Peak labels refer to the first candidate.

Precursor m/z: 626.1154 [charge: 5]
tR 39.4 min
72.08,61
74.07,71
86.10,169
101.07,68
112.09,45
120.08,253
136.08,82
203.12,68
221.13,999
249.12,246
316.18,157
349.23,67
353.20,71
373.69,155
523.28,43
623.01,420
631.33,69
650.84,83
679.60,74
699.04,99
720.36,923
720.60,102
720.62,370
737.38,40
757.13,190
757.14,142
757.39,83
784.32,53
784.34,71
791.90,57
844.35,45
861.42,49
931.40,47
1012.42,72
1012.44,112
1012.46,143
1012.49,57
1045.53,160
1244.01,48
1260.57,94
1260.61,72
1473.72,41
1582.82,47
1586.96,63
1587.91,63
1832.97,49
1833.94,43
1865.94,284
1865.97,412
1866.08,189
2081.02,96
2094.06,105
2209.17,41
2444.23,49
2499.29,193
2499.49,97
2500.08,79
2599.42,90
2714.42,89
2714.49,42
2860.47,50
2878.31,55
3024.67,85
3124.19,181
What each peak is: y4 (631.33); y4++ (316.18); y5++ (373.69); y8 (1045.53); y13 (1582.82); y15+++ (623.01); y17+++ (699.04); y18+++ (737.38); y20 (2444.23); b2 (249.12); b10 (1260.57); y6-NH3 (844.35); y23-H2O (2860.47); a2 (221.13); immonium V (72.08); immonium L/I (86.10); immonium Q (101.07); immonium F (120.08); immonium Y (136.08)
Peptide matches:
#1 TFYDRPHDLDQRPVLLDAIDDWNRR (confidence 0.90)
PTMs: none; Formula: C138H208N42O42; Error: -0.8 ppm; Bond coverage: 9 of 24; Organism: Streptomyces globisporus; Measured neutral mass: 3125.541 Da

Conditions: Derived from Streptomyces globisporus. The peptides come from proteins digested with trypsin. Which instrument? TripleTOF 5600.